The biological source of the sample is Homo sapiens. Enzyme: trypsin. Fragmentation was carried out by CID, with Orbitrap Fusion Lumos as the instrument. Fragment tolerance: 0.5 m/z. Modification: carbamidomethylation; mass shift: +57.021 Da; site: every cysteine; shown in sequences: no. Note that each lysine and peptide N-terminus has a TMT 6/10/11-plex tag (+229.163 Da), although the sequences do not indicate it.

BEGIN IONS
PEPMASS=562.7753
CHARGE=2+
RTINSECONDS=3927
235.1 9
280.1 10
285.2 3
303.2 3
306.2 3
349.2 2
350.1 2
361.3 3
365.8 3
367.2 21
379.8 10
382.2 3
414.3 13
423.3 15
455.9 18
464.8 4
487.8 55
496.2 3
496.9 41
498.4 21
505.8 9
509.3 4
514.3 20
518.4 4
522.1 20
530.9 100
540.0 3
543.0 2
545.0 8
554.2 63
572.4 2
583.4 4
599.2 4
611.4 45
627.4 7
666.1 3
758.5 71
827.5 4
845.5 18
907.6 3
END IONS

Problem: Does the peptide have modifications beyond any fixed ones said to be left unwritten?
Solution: Yes. Modification list: oxidation on M6.

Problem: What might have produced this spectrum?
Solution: MHIFSM[+15.9949]N - 0.99

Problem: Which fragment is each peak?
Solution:
- 280.1: y(2)
- 349.2: y(3)-18
- 361.3: b(1)
- 367.2: y(3)
- 379.8: b(4)^2+
- 414.3: b(5)-18^2+
- 423.3: b(5)^2+
- 496.2: y(4)-18
- 496.9: b(6)^2+
- 498.4: b(2)
- 514.3: y(4)
- 554.2: prec-18^2+
- 583.4: a(3)
- 611.4: b(3)
- 627.4: y(5)
- 758.5: b(4)
- 827.5: b(5)-18
- 845.5: b(5)

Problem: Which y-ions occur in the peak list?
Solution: y2, y3, y4 and y5.

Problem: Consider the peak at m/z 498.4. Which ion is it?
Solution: The signal at m/z 498.4 corresponds to b(2), namely the first 2 residues (MH), charge 1+.